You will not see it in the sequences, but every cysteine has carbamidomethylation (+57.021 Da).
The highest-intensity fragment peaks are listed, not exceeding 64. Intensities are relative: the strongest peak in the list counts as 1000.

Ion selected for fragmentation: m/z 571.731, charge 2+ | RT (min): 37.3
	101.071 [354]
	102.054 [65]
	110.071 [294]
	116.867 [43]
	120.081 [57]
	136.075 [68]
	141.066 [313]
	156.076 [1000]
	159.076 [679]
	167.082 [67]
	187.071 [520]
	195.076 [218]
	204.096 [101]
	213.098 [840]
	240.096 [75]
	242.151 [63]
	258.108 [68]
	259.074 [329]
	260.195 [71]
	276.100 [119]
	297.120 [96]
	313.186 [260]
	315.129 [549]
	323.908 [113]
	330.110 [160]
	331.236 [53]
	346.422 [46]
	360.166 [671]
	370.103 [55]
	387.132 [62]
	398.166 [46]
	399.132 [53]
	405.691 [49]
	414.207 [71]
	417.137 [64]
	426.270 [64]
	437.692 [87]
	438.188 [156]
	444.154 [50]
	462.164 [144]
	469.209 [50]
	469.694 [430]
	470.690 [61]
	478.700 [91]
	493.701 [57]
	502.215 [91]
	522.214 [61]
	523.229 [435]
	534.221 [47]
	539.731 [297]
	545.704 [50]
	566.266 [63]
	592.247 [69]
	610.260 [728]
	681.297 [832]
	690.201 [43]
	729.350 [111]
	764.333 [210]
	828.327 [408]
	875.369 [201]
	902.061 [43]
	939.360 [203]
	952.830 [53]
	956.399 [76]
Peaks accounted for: 156.076 y1 +H, 213.098 y2 +G, 360.166 y3 +F, 523.229 y4 +Y, 610.260 y5 +S, 681.297 y6 +A, 828.327 y7 +M(+15.99), 956.399 y8 +Q, 478.700 y8²⁺, 187.071 b2 +GE, 315.129 b3 +Q, 462.164 b4 +M(+15.99), 592.247 y5-H2O, 764.333 y7-CH4SO, 939.360 y8-NH3, 469.694 y8-H2O²⁺, 297.120 b3-H2O, 398.166 b4-CH4SO, 444.154 b4-H2O, 159.076 a2, 539.731 p-CH4SO²⁺, 240.096 internal-EQ-H2O, 258.108 internal-EQ, 276.100 internal-QM(+15.99), 469.209 internal-ASYF, 101.071 imm(Q), 102.054 imm(E), 110.071 imm(H), 120.081 imm(F), 136.075 imm(Y)
Peptide: GEQM(+15.99)ASYFGH
Confidence: 99%
Chemical formula: C49H67N13O17S
Theoretical neutral mass: 1141.4499 Da
Backbone bonds with an ion: 8 of 9
Taxon: Homo sapiens
Precursor neutral mass: 1141.447 Da

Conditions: Species of origin: Homo sapiens. Fragmentation type: HCD.